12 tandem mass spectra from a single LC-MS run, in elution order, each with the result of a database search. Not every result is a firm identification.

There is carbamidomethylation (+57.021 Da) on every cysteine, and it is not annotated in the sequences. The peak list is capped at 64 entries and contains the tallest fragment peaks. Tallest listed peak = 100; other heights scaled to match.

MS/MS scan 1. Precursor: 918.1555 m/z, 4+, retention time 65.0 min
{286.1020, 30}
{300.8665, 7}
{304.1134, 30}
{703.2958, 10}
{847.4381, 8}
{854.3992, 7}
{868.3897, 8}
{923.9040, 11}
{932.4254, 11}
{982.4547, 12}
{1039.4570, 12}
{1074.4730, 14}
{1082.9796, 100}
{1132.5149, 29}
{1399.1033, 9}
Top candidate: SESLSNQQDSSNQVSDVQEQDDSKADGNNESAKK isolated at M+1
Match confidence: toss-up, 55%
Fragment ions: 1082.9796 [y20^2], 286.1020 [b3-H2O], 304.1134 [b3], 1132.5149 [y21^2], 1074.4730 [y20-NH3^2], 1039.4570 [y19^2], 923.9040 [y17-NH3^2], 932.4254 [y17^2], 868.3897 [y16^2]

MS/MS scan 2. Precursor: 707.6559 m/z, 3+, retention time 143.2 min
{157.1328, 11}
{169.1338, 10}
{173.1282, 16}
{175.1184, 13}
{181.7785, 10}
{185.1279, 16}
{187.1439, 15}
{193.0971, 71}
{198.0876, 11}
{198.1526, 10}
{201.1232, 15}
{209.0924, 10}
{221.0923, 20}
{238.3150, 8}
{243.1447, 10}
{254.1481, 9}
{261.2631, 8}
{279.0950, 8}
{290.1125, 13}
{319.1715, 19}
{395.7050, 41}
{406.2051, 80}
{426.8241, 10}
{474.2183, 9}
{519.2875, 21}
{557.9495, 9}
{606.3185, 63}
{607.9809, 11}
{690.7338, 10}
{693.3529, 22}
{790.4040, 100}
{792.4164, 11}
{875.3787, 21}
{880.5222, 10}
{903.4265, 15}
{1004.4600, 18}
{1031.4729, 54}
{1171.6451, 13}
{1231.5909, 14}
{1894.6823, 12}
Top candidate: GYSSSQTLDYNNPSSISGSR isolated at M+1
Match confidence: very likely, 90%
Fragment ions: 790.4040 [y8], 406.2051 [y4], 193.0971 [a2], 606.3185 [y6], 395.7050 [y8^2], 693.3529 [y7], 519.2875 [y5], 221.0923 [b2], 319.1715 [y3], 173.1282 [internal SI-CO], 201.1232 [internal SI], 290.1125 [b3-H2O], 175.1184 [y1], 279.0950 [internal DY]

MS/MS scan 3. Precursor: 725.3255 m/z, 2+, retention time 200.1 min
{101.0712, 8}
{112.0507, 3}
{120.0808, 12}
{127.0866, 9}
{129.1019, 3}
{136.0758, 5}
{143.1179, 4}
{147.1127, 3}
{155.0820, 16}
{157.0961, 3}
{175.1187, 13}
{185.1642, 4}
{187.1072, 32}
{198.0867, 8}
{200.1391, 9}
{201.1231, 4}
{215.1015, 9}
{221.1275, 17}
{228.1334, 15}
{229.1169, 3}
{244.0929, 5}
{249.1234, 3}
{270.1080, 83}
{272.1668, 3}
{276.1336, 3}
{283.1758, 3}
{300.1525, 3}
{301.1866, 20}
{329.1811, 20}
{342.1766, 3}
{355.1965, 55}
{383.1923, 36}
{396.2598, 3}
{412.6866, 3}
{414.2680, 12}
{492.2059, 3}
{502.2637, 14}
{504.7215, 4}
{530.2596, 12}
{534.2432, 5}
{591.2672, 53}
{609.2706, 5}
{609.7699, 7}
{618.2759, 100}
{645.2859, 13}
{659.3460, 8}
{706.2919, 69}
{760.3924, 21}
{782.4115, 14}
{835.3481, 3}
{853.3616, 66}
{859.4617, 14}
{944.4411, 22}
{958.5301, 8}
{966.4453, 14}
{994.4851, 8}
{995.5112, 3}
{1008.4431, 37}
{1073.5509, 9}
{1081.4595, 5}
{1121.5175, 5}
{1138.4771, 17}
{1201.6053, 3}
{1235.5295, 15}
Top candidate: DVPGDIFN(+0.98)GACQR
Match confidence: near certain, 99%
Fragment ions: 618.2759 [y11^2], 270.1080 [internal PGD], 706.2919 [y6], 853.3616 [y7], 591.2672 [y5], 383.1923 [internal PGDI], 187.1072 [a2], 1138.4771 [y10], 155.0820 [internal PG], 1235.5295 [y11], 966.4453 [y8], 645.2859 [internal PGDIFN(+0.98)], 175.1187 [y1], 530.2596 [internal PGDIF], 120.0808 [immonium F], 215.1015 [b2], 127.0866 [internal PG-CO], 101.0712 [immonium Q], 609.7699 [y11-NH3^2], 1081.4595 [y9], 534.2432 [y4], 609.2706 [y11-H2O^2], 244.0929 [internal N(+0.98)GA], 201.1231 [internal DI-CO], 229.1169 [internal DI]

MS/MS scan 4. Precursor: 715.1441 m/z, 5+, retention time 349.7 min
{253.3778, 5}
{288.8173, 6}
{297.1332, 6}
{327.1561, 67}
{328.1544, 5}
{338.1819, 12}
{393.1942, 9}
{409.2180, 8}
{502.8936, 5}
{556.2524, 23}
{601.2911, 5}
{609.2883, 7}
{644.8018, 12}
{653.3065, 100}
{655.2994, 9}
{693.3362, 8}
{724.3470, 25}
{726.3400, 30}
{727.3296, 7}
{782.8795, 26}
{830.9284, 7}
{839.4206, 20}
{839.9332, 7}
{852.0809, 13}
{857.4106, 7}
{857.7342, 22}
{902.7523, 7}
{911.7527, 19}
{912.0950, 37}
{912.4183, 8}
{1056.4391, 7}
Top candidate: SHLAQDSNNIHAYIIPAGDAHQSEYIAPYSMR isolated at M+2
Match confidence: very likely, 90%
Fragment ions: 653.3065 [y5], 327.1561 [y5^2], 912.0950 [b25^3 iso1], 726.3400 [b13^2], 782.8795 [b14^2], 724.3470 [y6], 556.2524 [y4], 839.4206 [b15^2], 911.7527 [b25^3], 338.1819 [b3], 644.8018 [b12^2], 393.1942 [y3], 409.2180 [b4], 857.4106 [b24^3], 609.2883 [b11^2]

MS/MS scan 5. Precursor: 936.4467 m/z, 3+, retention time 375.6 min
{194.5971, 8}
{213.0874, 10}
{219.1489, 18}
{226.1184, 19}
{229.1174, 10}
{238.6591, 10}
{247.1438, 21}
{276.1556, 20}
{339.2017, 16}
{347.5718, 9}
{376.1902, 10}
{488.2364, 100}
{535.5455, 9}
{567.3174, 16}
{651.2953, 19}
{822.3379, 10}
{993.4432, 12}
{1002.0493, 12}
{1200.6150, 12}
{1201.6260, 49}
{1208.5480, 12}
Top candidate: VAEESFGIPQLLDAEDVNVEYPDEK isolated at M+1
Match confidence: toss-up, 50%
Also possible: VAEESFGIPQLLDAEDVN(+0.98)VEYPDEK, long shot, 5%
Fragment ions, taking the likeliest candidate: 488.2364 [y4], 276.1556 [y2], 651.2953 [y5], 567.3174 [internal PQLLD], 339.2017 [internal IPQ], 993.4432 [y8]

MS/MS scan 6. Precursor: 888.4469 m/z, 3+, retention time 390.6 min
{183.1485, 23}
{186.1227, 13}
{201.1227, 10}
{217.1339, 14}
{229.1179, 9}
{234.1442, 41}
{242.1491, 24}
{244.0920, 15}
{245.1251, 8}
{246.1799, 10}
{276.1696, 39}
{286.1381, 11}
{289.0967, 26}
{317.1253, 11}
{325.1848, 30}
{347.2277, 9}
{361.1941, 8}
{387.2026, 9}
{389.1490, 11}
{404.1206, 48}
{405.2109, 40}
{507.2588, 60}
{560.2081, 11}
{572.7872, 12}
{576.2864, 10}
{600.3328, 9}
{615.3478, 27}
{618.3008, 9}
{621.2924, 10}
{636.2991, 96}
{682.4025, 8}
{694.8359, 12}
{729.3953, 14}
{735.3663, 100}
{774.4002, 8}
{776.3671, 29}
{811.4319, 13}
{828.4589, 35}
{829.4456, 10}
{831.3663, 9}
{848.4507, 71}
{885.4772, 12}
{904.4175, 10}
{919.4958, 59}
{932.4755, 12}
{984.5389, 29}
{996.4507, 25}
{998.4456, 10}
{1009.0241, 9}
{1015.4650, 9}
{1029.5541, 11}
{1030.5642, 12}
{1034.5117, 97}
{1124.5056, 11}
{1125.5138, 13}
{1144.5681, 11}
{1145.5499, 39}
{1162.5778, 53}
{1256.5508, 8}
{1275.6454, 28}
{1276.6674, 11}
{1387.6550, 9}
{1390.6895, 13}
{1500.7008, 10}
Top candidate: FKEPINVGVCQDLQDALVECLSK isolated at M+1
Match confidence: near certain, 99%
Fragment ions: 735.3663 [y6], 1034.5117 [y9], 636.2991 [y5], 848.4507 [y7], 507.2588 [y4], 919.4958 [y8], 1162.5778 [y10], 404.1206 [internal CQD], 234.1442 [y2], 405.2109 [b3], 1145.5499 [y10-NH3], 276.1696 [b2], 828.4589 [b7], 325.1848 [internal PIN], 984.5389 [b9], 1275.6454 [y11], 615.3478 [b5], 289.0967 [internal CQ], 242.1491 [internal LQ], 244.0920 [internal QD], 729.3953 [b6], 811.4319 [b7-NH3], 1390.6895 [y12], 885.4772 [b8], 572.7872 [b10^2], 317.1253 [internal GVC], 1144.5681 [b10], 389.1490 [internal VEC], 201.1227 [internal LS], 229.1179 [internal DL], 347.2277 [y3], 831.3663 [y14-NH3^2], 1387.6550 [b12], 387.2026 [b3-H2O], 245.1251 [y4-H2O^2]

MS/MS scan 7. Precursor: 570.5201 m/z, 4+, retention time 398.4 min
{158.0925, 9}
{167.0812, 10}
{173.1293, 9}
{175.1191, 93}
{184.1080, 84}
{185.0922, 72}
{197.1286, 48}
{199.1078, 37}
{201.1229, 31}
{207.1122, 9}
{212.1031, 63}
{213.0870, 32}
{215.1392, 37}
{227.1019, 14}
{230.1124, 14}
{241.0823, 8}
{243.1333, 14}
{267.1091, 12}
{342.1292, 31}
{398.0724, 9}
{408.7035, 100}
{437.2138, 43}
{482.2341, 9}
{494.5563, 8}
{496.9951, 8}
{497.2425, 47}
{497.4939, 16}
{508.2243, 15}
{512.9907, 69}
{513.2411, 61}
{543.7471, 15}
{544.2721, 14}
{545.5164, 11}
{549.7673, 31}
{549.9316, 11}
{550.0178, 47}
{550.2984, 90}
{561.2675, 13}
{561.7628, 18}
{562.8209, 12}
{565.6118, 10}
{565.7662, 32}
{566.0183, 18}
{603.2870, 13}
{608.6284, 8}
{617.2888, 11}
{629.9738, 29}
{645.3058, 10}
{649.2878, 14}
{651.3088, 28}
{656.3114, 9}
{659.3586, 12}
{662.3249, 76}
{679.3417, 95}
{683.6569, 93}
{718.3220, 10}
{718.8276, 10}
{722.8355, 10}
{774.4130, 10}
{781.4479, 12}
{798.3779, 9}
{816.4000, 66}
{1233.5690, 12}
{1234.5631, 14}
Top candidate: QTPEEM(+15.99)RLENAFHEIFDR isolated at M+1
Match confidence: near certain, 98%
Fragment ions: 408.7035 [y6^2], 679.3417 [y5], 683.6569 [y16^3], 175.1191 [y1], 550.2984 [y4], 512.9907 [y16^4], 816.4000 [y6], 212.1031 [b2-H2O], 513.2411 [y16^4 iso1], 437.2138 [y3], 199.1078 [internal TP], 215.1392 [internal LE-CO], 213.0870 [b2-NH3], 565.7662 [b9^2], 651.3088 [y15^3], 566.0183 [prec-NH3^4], 227.1019 [internal PE], 243.1333 [internal LE], 230.1124 [b2], 267.1091 [internal HE], 722.8355 [b12-H2O^2], 158.0925 [y1-NH3], 482.2341 [y7^2]

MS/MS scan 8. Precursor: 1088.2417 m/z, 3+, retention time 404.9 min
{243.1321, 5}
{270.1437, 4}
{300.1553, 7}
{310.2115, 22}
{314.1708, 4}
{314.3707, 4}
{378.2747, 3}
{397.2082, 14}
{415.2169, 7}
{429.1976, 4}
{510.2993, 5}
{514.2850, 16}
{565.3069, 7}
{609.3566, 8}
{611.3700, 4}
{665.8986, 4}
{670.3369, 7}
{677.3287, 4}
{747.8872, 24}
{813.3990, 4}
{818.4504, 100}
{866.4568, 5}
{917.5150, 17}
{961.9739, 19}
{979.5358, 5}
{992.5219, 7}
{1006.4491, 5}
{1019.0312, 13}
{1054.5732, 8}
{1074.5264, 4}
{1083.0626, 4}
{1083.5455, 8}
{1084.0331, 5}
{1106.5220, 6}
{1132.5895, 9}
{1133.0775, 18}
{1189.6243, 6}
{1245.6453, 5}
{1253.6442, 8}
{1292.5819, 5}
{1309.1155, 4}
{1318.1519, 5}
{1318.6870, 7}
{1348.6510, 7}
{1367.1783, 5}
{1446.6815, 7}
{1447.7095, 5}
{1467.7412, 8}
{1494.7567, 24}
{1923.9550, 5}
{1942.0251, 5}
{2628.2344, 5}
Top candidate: ITIAEVEQLVEIGELEPDEVHVPGVYVQR isolated at M+2
Match confidence: likely, 80%
Also possible: ITIAEVEQ(+0.98)LVEIGELEPDEVHVPGVYVQR isolated at M+1, long shot, 10%
Fragment ions, taking the likeliest candidate: 818.4504 [y7], 747.8872 [y13^2], 1494.7567 [y13], 310.2115 [b3-H2O], 961.9739 [y17^2], 917.5150 [y8], 1132.5895 [y20^2], 609.3566 [b6-H2O], 1054.5732 [y9], 415.2169 [internal TIAE], 565.3069 [y4], 300.1553 [internal AEV], 979.5358 [b9-H2O], 866.4568 [b8-H2O], 243.1321 [internal EI], 1074.5264 [y19-NH3^2], 314.1708 [internal IAE], 429.1976 [internal AEVE]

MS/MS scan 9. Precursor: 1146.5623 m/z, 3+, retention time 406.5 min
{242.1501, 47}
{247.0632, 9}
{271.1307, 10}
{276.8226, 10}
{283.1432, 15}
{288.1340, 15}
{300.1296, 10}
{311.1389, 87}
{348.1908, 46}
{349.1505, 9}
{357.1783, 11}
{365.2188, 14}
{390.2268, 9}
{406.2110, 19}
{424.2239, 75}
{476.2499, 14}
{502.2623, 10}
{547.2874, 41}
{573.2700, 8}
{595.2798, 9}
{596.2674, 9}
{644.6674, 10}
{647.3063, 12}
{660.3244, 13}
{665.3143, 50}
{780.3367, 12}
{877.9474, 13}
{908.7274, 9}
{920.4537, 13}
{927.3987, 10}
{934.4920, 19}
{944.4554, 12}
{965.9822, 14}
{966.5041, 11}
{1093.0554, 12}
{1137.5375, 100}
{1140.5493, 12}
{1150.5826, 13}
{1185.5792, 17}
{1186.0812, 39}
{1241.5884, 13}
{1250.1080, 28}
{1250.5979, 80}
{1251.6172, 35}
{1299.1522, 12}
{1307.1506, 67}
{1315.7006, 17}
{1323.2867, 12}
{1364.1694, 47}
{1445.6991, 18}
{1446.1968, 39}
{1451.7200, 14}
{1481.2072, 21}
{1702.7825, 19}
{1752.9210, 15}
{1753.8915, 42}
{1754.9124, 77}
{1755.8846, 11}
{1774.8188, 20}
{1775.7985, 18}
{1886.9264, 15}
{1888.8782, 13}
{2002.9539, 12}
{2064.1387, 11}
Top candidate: SFLQAYNLEAN(+0.98)NAILAGEEHLPLFDQMMQK isolated at M+1
Match confidence: toss-up, 45%
Also possible: SFLQAYNLEANN(+0.98)AILAGEEHLPLFDQMMQK isolated at M+1, long shot, 30%; SFLQAYN(+0.98)LEANNAILAGEEHLPLFDQMMQK isolated at M+1, long shot, 10%
Fragment ions, taking the likeliest candidate: 1137.5375 [b10], 1250.5979 [y22^2], 1307.1506 [y23^2], 665.3143 [y5], 1364.1694 [y24^2], 242.1501 [internal LQ], 348.1908 [b3], 547.2874 [b5], 1446.1968 [y25^2 iso1], 1186.0812 [y21^2], 1481.2072 [y26^2], 1702.7825 [y14], 406.2110 [y3], 1445.6991 [y25^2], 1886.9264 [y16], 476.2499 [b4], 1150.5826 [b21^2], 920.4537 [b8-NH3], 1241.5884 [y22-H2O^2], 1140.5493 [prec-NH3^3], 780.3367 [y6], 1093.0554 [y19^2], 357.1783 [internal NLE], 927.3987 [y7], 349.1505 [internal AYN]

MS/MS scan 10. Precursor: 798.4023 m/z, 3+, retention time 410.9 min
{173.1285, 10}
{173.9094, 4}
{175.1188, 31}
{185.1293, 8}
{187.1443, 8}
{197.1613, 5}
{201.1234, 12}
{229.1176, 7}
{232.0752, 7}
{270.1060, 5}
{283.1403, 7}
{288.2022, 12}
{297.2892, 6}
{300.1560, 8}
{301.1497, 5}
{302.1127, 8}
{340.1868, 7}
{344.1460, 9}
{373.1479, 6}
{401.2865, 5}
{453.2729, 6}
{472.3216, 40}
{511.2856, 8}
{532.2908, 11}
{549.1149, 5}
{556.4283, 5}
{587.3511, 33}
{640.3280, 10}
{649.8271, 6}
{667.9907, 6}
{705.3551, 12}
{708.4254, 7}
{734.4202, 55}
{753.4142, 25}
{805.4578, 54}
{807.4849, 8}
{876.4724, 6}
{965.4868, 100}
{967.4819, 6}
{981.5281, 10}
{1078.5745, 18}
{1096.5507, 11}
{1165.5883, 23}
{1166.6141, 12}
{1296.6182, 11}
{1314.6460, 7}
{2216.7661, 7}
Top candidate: DGKPIEILDDMSLCAFDAIIR isolated at M+1
Match confidence: near certain, 99%
Fragment ions: 965.4868 [y8], 734.4202 [y6], 805.4578 [y7], 472.3216 [y4], 587.3511 [y5], 175.1188 [y1], 753.4142 [b7], 1165.5883 [y10], 1078.5745 [y9], 288.2022 [y2], 705.3551 [b13-H2O^2], 201.1234 [internal SL], 1096.5507 [b10], 173.1285 [internal SL-CO], 640.3280 [b6], 981.5281 [b9], 344.1460 [internal LDD], 185.1293 [internal AI], 511.2856 [b5], 300.1560 [internal DAI], 229.1176 [internal LD], 340.1868 [internal PIE], 232.0752 [internal CA], 283.1403 [b3-H2O], 453.2729 [internal PIEI], 301.1497 [b3], 401.2865 [y3]

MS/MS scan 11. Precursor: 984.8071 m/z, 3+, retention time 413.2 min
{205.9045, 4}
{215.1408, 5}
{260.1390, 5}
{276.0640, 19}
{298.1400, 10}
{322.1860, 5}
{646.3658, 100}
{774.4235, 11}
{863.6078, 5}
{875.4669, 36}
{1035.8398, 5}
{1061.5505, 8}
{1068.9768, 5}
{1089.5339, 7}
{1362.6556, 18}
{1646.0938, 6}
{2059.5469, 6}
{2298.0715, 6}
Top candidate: DCLSWLALMKEELGDEWTQPNLFR isolated at M+1
Match confidence: very likely, 90%
Fragment ions: 646.3658 [y5], 875.4669 [y7], 276.0640 [b2], 774.4235 [y6], 1061.5505 [y8], 322.1860 [y2]

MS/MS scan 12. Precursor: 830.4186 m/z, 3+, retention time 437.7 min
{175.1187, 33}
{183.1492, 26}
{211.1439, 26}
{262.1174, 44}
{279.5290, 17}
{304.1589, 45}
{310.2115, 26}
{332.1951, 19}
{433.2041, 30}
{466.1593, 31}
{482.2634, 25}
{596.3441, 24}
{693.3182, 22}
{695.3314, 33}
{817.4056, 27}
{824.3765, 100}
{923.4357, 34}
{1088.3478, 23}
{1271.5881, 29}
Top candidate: FNFTLPIVGDIFEAVEYVEER isolated at M+2
Match confidence: very likely, 90%
Fragment ions: 824.3765 [y6], 304.1589 [y2], 262.1174 [b2], 923.4357 [y7], 175.1187 [y1], 695.3314 [y5], 433.2041 [y3], 183.1492 [internal LP-CO], 310.2115 [internal PIV], 211.1439 [internal LP]

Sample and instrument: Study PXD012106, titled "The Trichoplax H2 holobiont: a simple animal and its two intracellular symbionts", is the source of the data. The sample was obtained from Trichoplax sp. H2. Sample details: material: whole animals. Digestion protease: trypsin. Mass spectrometer Q Exactive, fragmentation HCD.